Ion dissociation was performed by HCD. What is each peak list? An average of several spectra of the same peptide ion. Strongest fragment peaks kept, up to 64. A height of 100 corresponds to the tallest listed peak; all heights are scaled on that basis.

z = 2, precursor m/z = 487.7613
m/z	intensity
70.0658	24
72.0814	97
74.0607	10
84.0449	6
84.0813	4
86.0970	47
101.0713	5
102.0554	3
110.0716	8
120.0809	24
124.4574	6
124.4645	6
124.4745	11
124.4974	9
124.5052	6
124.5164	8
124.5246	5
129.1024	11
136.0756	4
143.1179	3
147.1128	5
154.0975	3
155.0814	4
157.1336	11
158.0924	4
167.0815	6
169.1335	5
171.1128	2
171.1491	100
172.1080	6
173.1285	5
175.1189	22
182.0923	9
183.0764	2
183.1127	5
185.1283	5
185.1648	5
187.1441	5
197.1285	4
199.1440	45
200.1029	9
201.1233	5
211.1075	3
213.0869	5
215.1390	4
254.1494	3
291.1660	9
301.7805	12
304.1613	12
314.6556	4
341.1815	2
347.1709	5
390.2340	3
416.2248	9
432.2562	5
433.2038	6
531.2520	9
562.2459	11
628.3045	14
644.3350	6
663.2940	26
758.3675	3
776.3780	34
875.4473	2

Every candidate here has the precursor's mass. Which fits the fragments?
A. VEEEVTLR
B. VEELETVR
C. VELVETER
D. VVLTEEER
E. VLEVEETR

VVLTEEER, option D. In terms of matched b and y ions, the counts are 2 for A, 2 for B, 3 for C, 8 for D and 2 for E.

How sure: 99%
Peak identities:
| m/z | ion |
|---|---|
| 175.1189 | y1 |
| 304.1613 | y2 |
| 433.2038 | y3 |
| 562.2459 | y4 |
| 663.2940 | y5 |
| 776.3780 | y6 |
| 875.4473 | y7 |
| 199.1440 | b2 |
| 158.0924 | y1-NH3 |
| 758.3675 | y6-H2O |
| 171.1491 | a2 |
| 187.1441 | int. LT-CO |
| 197.1285 | int. LT-H2O |
| 215.1390 | int. LT |
| 72.0814 | immonium V |
| 74.0607 | immonium T |
| 84.0449 | immonium E-H2O |
| 86.0970 | immonium L/I |
| 102.0554 | immonium E |